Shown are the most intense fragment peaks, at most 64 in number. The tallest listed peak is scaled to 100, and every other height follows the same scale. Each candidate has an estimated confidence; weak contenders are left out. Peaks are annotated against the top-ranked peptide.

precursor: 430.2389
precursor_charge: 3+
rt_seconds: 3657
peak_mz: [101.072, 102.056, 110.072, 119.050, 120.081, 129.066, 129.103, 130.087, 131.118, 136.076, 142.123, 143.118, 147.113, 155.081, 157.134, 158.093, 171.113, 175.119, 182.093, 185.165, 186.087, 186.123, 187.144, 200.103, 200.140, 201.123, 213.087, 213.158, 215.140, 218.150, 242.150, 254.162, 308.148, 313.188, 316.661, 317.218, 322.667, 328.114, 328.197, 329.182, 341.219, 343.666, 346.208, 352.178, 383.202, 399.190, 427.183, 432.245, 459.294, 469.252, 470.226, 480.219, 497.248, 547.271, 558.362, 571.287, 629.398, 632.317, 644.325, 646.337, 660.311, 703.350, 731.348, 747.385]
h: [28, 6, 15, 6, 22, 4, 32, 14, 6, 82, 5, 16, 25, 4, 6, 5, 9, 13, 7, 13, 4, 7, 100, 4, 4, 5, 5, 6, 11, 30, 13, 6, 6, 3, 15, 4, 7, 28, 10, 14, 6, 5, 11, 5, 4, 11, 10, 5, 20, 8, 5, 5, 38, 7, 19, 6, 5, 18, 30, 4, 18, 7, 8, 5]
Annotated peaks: 147.113 y1, 218.150 y2, 346.208 y3, 459.294 y4, 558.362 y5, 629.398 y6, 254.162 b2, 383.202 b3, 497.248 b4, 660.311 b5, 731.348 b6, 129.103 y1-H2O, 130.087 y1-NH3, 200.140 y2-H2O, 201.123 y2-NH3, 328.197 y3-H2O, 329.182 y3-NH3, 480.219 b4-NH3, 469.252 a4, 632.317 a5, 703.350 a6, 313.188 int(LQA), 341.219 int(VLQ), 101.072 Imm-Q, 102.056 Imm-E, 136.076 Imm-Y
Ranked matches: {"PRENYAVLQAK": "99%"}
PTMs: none; Theoretical neutral mass: 1287.6935 Da; Explained intensity: 50%; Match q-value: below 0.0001; Source protein: H-NS histone family protein (L490_1724, A0ABR4RFV6); Position in protein: 2-12; Species: Bordetella bronchiseptica; Neutral mass: 1287.695 Da; Stretches of unproven order: P1-R2
Probable co-eluting peptide: TLPDDVAK, 2+, precursor 429.73. Ions: 215.140 b2, 317.218 y3, 432.245 y4, 547.271 y5, 644.325 y6

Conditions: The specimen is from Bordetella bronchiseptica. Recorded for this sample: material: cells; medium: Stainer-Scholte medium. Cleavage enzyme: trypsin. Instrument of acquisition: Q Exactive.